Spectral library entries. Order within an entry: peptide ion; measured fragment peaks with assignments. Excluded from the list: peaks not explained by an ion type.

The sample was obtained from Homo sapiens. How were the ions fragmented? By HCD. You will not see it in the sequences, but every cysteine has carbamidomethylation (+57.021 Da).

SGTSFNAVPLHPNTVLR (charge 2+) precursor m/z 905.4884
158.093, 2 <y1-17>
175.119, 8 <y1>
186.088, 3 <internal NA>
216.098, 5 <internal NT>
228.098, 3 <b3-18>
251.151, 3 <internal LH>
262.119, 2 <internal FN>
285.156, 2 <internal NAV>
288.204, 2 <y2>
315.131, 4 <b4-18>
333.155, 3 <internal FNA>
348.202, 1 <internal PLH>
412.220, 1 <internal PNTV>
420.190, 4 <internal SFNA>
462.198, 3 <b5-18>
480.210, 1 <b5>
577.227, 3 <b6-17>
647.278, 5 <b7-18>
648.270, 6 <b7-17>
665.290, 6 <b7>
682.396, 3 <y6-17>
699.415, 27 <y6>
746.350, 3 <b8-18>
764.361, 3 <b8>
836.469, 8 <y7>
949.563, 1 <y8>
1029.590, 4 <y9-17>
1046.614, 100 <y9>
1111.556, 1 <b11>
1145.682, 11 <y10>
1216.725, 8 <y11>
1330.761, 8 <y12>
Chance of being right: 0.99

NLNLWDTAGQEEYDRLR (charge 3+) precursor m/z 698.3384
101.071, 17 <Q immonium>
136.076, 62 <Y immonium>
159.092, 15 <W immonium>
175.119, 22 <y1>
200.140, 76 <a2>
228.135, 54 <b2>
342.178, 24 <b3>
438.235, 14 <b4-17>
444.304, 18 <y3>
583.284, 17 <y9^2+>
669.325, 84 <y11^2+>
726.838, 55 <y12^2+>
819.878, 100 <y13^2+>
876.421, 48 <y14^2+>
924.930, 30 <y15-17^2+>
933.443, 83 <y15^2+>
Chance of being right: 0.99

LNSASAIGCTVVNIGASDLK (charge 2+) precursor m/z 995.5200
147.113, 20 <y1>
183.113, 9 <internal TV-18>
201.124, 8 <internal TV>
202.083, 8 <internal NS>
228.135, 29 <b2>
229.118, 8 <internal DL>
260.197, 23 <y2>
297.156, 24 <b3-18>
315.168, 17 <b3>
368.193, 9 <b4-18>
526.262, 21 <b6-18>
527.247, 18 <b6-17>
544.270, 22 <b6>
590.318, 71 <y6>
703.398, 25 <y7>
817.444, 52 <y8>
916.512, 37 <y9>
1015.578, 10 <y10>
1116.626, 21 <y11>
1276.645, 22 <y12>
1333.676, 100 <y13>
1446.760, 33 <y14>
1517.795, 9 <y15>
1604.829, 8 <y16>
Chance of being right: 0.99

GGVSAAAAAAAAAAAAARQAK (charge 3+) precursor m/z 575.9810
129.103, 21 <y1-18>
130.087, 12 <y1-17>
147.113, 37 <y1>
201.123, 13 <y2-17>
212.103, 68 <internal SAA-18>
214.119, 100 <b3>
218.150, 14 <y2>
230.114, 13 <internal SAA>
273.156, 12 <a4>
283.141, 13 <b4-18>
285.156, 86 <internal AAAA>
301.151, 22 <b4>
328.198, 39 <y3-18>
354.177, 44 <b5-18>
372.188, 35 <b5>
425.216, 25 <b6-18>
496.254, 13 <b7-18>
567.289, 26 <b8-18>
573.338, 80 <y5>
585.297, 12 <b8>
638.324, 21 <b9-18>
644.373, 78 <y6>
656.341, 19 <b9>
715.415, 62 <y7>
727.373, 24 <b10>
786.445, 71 <y8>
798.407, 11 <b11>
857.487, 54 <y9>
911.513, 32 <y10-17>
928.524, 31 <y10>
999.566, 13 <y11>
Chance of being right: 0.99